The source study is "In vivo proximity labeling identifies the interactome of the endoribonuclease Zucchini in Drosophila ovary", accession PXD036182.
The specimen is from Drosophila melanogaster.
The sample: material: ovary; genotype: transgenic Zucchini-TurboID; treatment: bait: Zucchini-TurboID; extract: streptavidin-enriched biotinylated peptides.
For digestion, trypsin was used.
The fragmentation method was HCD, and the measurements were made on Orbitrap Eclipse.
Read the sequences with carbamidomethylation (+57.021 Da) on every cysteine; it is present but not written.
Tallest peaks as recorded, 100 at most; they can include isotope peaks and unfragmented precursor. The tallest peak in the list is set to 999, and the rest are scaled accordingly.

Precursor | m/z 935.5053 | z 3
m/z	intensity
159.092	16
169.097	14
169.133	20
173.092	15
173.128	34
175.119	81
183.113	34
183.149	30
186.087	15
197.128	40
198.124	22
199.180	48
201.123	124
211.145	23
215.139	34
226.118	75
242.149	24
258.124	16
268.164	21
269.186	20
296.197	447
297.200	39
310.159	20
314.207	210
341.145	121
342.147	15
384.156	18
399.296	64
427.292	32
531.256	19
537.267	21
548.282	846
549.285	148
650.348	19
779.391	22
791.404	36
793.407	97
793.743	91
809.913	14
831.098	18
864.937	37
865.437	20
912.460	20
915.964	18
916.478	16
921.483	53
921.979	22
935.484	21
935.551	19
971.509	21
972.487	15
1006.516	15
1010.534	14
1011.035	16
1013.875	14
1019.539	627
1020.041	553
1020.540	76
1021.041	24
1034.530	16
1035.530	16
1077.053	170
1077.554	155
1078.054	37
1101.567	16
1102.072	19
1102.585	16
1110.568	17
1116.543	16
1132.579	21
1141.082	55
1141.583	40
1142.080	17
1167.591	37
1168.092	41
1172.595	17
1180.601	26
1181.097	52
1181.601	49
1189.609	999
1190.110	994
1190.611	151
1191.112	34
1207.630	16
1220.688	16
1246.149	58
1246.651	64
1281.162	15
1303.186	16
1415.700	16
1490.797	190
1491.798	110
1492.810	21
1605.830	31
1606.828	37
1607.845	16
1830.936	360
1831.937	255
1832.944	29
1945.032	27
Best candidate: ISIIPQDPVLFSATIRYNLDPFER (prob. 99%)
Theoretical neutral mass: 2803.4909 Da | Precursor mass error: +1.1 ppm | Bonds covered: 12 of 23 | Order taken from the database: I1-S2, P8-V9, S12-D20, F22-E23
Peak annotations:
| m/z | ion |
|---|---|
| 169.13 | internal-PV-CO |
| 173.09 | internal-AT |
| 173.13 | a2 |
| 175.12 | y1 |
| 183.11 | b2-H2O |
| 183.15 | internal-IP-CO |
| 197.13 | internal-PV |
| 201.12 | b2 |
| 211.15 | internal-IP |
| 215.14 | internal-TI |
| 226.12 | y3 2+ |
| 296.20 | b3-H2O |
| 297.20 | b3-H2O M+1 |
| 314.21 | b3 |
| 341.15 | internal-PQD |
| 342.15 | internal-PQD M+1 |
| 399.30 | a4 |
| 427.29 | b4 |
| 531.26 | y4-NH3 |
| 537.27 | internal-PQDPV |
| 548.28 | y4 |
| 549.29 | y4 M+1 |
| 650.35 | internal-PQDPVL |
| 791.40 | y13 2+ |
| 831.10 | y21 3+ |
| 864.94 | y14 2+ |
| 865.44 | y14 2+ M+1 |
| 921.48 | y15 2+ |
| 921.98 | y15 2+ M+1 |
| 1010.53 | y17-H2O 2+ |
| 1011.04 | y17-H2O 2+ M+1 |
| 1019.54 | y17 2+ |
| 1020.04 | y17 2+ M+1 |
| 1020.54 | y17 2+ M+2 |
| 1021.04 | y17 2+ M+3 |
| 1077.05 | y18 2+ |
| 1077.55 | y18 2+ M+1 |
| 1078.05 | y18 2+ M+2 |
| 1132.58 | y19-NH3 2+ |
| 1141.08 | y19 2+ |
| 1141.58 | y19 2+ M+1 |
| 1142.08 | y19 2+ M+2 |
| 1180.60 | y20-H2O 2+ |
| 1181.10 | y20-NH3 2+ |
| 1181.60 | y20-NH3 2+ M+1 |
| 1189.61 | y20 2+ |
| 1190.11 | y20 2+ M+1 |
| 1190.61 | y20 2+ M+2 |
| 1191.11 | y20 2+ M+3 |
| 1246.15 | y21 2+ |
| 1246.65 | y21 2+ M+1 |